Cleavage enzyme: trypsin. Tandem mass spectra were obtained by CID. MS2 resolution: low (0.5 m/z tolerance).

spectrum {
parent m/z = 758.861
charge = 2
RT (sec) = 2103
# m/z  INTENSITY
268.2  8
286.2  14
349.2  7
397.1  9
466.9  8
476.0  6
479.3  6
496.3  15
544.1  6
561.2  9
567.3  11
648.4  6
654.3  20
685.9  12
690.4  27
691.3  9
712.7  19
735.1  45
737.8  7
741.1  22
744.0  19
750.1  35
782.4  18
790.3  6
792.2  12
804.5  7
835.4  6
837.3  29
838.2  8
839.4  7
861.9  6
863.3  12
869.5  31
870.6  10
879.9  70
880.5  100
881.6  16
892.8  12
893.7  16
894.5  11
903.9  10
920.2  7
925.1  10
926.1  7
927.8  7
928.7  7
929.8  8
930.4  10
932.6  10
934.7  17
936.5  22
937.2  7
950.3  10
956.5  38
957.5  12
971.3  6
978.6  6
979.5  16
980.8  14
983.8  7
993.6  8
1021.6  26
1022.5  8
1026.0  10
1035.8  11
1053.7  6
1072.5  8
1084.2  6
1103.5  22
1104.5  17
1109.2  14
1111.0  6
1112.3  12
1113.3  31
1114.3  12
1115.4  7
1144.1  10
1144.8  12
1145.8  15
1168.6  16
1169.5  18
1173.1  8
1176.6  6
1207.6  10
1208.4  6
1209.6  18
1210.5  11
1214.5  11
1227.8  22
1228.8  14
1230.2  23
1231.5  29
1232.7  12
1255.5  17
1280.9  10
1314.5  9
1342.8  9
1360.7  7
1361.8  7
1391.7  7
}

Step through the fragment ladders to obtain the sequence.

Precursor at m/z 758.861 and 2+, hence neutral mass 1515.707 Da.

y series, read from the C-terminus, beginning at water plus a proton (19.018):
y ion 349.2: +330.2 = an open gap
y ion 496.3: +147.1 = F
y ion 567.3: +71.0 = A
y ion 654.3: +87.0 = S
y ion 782.4: +128.1 = K/Q
y ion 869.5: +87.1 = S
y ion 956.5: +87.0 = S
y ion 1103.5: +147.0 = F
y ion 1231.5: +128.0 = K/Q
From the end of the y ladder to the whole peptide (MH+): 285.2 = a gap consistent with E + R, or V + W

b ladder, read from the N-terminal end, beginning with a proton (1.007):
b2 286.2: +285.2 = a gap consistent with E + R, or V + W
b4 561.2: +275.0 = a gap consistent with C(+57.02) + D, or F + K/Q, or K/Q + M(+15.99)
b5 648.4: +87.2 = S
b6 735.1: +86.7 = S
b7 863.3: +128.2 = K/Q
b8 950.3: +87.0 = S
b9 1021.6: +71.3 = A
b10 1168.6: +147.0 = F
b11 1255.5: +86.9 = S
b12 1342.8: +87.3 = S
Whole peptide (MH+, less water) minus the last b ion: 155.9 = R

From these steps alone: {285.2}(K/Q)FSS(K/Q)SAFSSR.

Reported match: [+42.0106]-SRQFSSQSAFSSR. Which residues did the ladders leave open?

- [+42.0106]-SR: calculated 285.144, observed 285.2
The whole peptide comes to 1515.707 Da, against 1515.707 measured.

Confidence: near certain
Assigned peaks: 349.2 -> y3, 496.3 -> y4, 567.3 -> y5, 654.3 -> y6, 782.4 -> y7, 869.5 -> y8, 956.5 -> y9, 1103.5 -> y10, 1231.5 -> y11, 286.2 -> b2, 561.2 -> b4, 648.4 -> b5, 735.1 -> b6, 863.3 -> b7, 950.3 -> b8, 1021.6 -> b9, 1168.6 -> b10, 1255.5 -> b11, 1342.8 -> b12, 479.3 -> y4-NH3, 268.2 -> b2-H2O, 397.1 -> b3-NH3, 544.1 -> b4-NH3, 835.4 -> a7, 750.1 -> precursor-H2O++, 870.6 -> y8 iso1, 957.5 -> y9 iso1, 1022.5 -> b9 iso1, 1104.5 -> y10 iso1, 1232.7 -> y11 iso1